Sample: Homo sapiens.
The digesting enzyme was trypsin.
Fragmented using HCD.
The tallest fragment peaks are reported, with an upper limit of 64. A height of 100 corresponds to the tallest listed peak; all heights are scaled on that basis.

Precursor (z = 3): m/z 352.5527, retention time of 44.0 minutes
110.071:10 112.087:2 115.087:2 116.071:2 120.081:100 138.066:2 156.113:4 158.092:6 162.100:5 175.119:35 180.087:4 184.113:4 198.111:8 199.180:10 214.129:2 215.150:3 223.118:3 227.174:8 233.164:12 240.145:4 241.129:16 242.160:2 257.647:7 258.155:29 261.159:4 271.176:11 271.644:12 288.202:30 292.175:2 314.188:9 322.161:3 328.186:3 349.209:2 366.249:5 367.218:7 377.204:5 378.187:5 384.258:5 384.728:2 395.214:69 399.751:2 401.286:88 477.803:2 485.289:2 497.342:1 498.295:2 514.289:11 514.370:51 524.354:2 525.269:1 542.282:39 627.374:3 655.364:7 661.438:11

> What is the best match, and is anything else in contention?
1. TRHFLLLR 99%

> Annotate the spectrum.
110.071 is imm H, 112.087 is imm R-17, 120.081 is imm F, 158.092 is y1-17, 175.119 is y1, 198.111 is b3(2+), 199.180 is internal-LL-28, 227.174 is internal-LL, 233.164 is internal-FL-28, 240.145 is b2-18, 241.129 is b2-17, 258.155 is b2, 261.159 is internal-FL, 271.176 is y2-17, 271.644 is b4(2+), 288.202 is y2, 328.186 is b5(2+), 367.218 is a3, 377.204 is b3-18, 378.187 is b3-17, 384.258 is y3-17, 384.728 is b6(2+), 395.214 is b3, 399.751 is y6(2+), 401.286 is y3, 477.803 is y7(2+), 497.342 is y4-17, 514.289 is a4, 514.370 is y4, 542.282 is b4, 627.374 is a5, 655.364 is b5, 661.438 is y5

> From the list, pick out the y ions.
y1, y2, y3, y4, y5, y6 and y7.

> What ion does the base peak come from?
You are looking at imm F at m/z 120.081, which corresponds to the immonium ion of phenylalanine.

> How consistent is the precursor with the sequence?
Error -3.5 ppm vs. calculated m/z 352.5539.

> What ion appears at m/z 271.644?
Peak at m/z 271.644, assigned b4(2+): the first 4 residues (TRHF), charge 2+.